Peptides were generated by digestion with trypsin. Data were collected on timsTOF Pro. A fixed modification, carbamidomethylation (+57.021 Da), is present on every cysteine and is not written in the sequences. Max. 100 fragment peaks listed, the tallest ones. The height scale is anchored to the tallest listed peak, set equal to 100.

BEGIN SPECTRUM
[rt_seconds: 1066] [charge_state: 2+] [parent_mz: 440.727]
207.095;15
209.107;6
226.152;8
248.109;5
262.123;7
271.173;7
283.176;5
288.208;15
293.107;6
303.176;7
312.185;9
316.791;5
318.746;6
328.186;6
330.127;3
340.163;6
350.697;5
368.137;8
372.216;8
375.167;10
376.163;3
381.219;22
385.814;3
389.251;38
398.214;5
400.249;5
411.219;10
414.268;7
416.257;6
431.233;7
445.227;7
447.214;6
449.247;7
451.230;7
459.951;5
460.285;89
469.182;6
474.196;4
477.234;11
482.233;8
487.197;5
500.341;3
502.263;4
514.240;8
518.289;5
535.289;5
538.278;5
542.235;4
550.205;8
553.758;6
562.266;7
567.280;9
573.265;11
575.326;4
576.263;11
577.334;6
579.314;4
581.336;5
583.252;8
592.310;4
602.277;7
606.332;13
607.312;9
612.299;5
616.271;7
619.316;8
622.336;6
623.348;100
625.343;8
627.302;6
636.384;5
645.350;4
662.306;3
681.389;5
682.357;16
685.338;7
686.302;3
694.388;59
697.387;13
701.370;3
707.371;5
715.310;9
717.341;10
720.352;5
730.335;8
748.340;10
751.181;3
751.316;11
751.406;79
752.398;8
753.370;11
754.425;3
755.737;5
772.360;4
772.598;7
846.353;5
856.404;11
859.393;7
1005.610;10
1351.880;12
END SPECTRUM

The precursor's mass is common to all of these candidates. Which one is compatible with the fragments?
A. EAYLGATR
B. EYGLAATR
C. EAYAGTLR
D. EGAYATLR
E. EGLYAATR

D

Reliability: 99%
Assignments: 271.173 is y2-NH3, 288.208 is y2, 303.176 is y5-H2O^2, 312.185 is y5^2, 389.251 is y3, 460.285 is y4, 474.196 is b5-H2O, 606.332 is y5-NH3, 623.348 is y5, 694.388 is y6, 751.406 is y7